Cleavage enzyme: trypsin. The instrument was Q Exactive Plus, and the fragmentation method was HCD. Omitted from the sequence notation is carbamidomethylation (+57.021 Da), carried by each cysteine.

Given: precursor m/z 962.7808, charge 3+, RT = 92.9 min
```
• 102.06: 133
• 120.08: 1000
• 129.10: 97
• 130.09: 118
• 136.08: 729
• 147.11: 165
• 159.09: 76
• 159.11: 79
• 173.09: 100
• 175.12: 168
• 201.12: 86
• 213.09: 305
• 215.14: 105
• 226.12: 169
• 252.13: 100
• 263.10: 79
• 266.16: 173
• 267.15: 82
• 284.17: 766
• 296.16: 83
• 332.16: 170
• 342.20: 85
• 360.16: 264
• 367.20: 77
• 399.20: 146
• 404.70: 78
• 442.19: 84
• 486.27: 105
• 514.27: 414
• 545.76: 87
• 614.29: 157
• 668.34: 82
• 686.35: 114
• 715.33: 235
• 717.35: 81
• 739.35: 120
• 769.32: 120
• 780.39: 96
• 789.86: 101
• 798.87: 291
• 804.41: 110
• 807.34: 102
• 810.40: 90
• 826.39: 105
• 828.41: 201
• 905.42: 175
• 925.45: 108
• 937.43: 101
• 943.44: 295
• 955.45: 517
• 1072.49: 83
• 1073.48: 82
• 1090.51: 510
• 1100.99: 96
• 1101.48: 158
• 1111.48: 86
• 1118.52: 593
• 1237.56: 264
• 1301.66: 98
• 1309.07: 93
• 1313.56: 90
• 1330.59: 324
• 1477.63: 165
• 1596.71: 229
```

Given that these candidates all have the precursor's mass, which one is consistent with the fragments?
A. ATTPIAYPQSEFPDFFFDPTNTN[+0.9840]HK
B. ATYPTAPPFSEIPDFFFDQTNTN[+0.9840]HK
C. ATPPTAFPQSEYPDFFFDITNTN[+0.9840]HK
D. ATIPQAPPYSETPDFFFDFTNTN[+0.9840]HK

Option C: ATPPTAFPQSEYPDFFFDITNTN[+0.9840]HK. How many b and y ions does each candidate match? 6 for A, 6 for B, 17 for C and 6 for D.

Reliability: 0.98
Assignments:
F immonium 120.08
y_2 284.17
Y immonium 136.08
y_9 1090.51
int PPTAF 514.27
int PD 213.09
y_8 943.44
y_13++ 798.87
int PDF 360.16
y_10 1237.56
y_6 715.33
y_13 1596.71
y_7 828.41
y_23+++ 905.42
y_2-H2O 266.16
int PQ 226.12
y_1 147.11
y_5 614.29
y_3 399.20
E immonium 102.06
int PDFFFD 769.32
y_1-NH3 130.09
b_7 686.35
y_8-H2O 925.45
int IT 215.14
y_13-H2O++ 789.86
b_3-H2O 252.13
b_2 173.09
y_1-H2O 129.10
y_18++ 1100.99
y_22++ 1309.07
y_7-H2O 810.40
y_9++ 545.76
int PQSE 442.19
int TPP 296.16
y_9-H2O 1072.49
b_7-H2O 668.34
y_9-NH3 1073.48
y_2-NH3 267.15
int DF 263.10
b_4 367.20